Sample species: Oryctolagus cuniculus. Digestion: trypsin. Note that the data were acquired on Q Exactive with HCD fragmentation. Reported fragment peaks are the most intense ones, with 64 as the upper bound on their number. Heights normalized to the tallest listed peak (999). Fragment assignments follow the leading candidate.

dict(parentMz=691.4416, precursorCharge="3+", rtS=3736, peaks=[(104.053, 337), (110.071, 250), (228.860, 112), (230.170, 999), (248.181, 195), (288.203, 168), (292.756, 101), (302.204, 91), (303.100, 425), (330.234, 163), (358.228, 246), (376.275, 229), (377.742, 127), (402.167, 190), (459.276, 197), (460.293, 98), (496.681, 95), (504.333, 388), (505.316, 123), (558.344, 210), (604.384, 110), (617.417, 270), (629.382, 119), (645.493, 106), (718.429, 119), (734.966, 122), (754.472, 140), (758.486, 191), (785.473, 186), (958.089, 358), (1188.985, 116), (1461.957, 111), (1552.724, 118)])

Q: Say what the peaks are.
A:
y1 376.275
y2 505.316
y3 604.384
y4 718.429
b1 358.228
b2 459.276
b3 558.344
b4 629.382
b6 785.473
b10++ 734.966
a1 330.234
cleaved tag 230.170

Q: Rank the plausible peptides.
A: [+229.1629]-QTVAVGVIK[+229.1629]NVEK[+229.1629] (prob. 99%)

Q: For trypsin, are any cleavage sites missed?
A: Missed cleavage count: 1; located after K9.

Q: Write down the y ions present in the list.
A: y1, y2, y3 and y4.